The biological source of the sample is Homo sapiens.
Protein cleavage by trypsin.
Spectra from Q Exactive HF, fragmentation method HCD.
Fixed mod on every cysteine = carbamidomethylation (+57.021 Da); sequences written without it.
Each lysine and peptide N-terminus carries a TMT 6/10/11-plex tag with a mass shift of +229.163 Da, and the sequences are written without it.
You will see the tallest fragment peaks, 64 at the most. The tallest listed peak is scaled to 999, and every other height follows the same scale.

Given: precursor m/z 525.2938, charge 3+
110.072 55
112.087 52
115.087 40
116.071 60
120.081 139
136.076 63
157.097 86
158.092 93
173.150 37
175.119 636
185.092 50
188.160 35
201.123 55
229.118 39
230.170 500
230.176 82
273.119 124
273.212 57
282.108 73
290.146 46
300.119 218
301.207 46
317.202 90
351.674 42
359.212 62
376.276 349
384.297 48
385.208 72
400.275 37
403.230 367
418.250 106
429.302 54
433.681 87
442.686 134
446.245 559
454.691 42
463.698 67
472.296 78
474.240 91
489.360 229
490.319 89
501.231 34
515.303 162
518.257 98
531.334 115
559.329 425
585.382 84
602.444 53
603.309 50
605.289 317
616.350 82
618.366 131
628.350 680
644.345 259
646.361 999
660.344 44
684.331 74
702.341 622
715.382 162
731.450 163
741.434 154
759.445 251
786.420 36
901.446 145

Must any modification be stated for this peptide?
None to report.

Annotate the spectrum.
112.087 (imm R-NH3) | 157.097 (int. PS-CO) | 158.092 (y1-NH3) | 175.119 (y1) | 185.092 (int. PS) | 201.123 (int. IS) | 229.118 (int. DI) | 230.170 (intact tag) | 273.119 (y2-NH3) | 282.108 (int. PSD-H2O) | 290.146 (y2) | 300.119 (int. PSD) | 317.202 (b1) | 351.674 (y6^2+) | 403.230 (y3) | 418.250 (a2) | 446.245 (b2) | 501.231 (y4-NH3) | 518.257 (y4) | 531.334 (a3) | 559.329 (b3) | 605.289 (y5) | 618.366 (a4) | 628.350 (b4-H2O) | 646.361 (b4) | 684.331 (y6-H2O) | 702.341 (y6) | 731.450 (a5) | 741.434 (b5-H2O) | 759.445 (b5)

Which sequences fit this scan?
SEISLLPSDIDR
Match probability: 99%
Next best: none
Probable second peptide in the scan: AVDEAADALLK (3+), giving 376.276 (y1) | 400.275 (b2) | 489.360 (y2) | 515.303 (b3) | 602.444 (y3) | 644.345 (b4) | 715.382 (b5) | 786.420 (b6) | 901.446 (b7)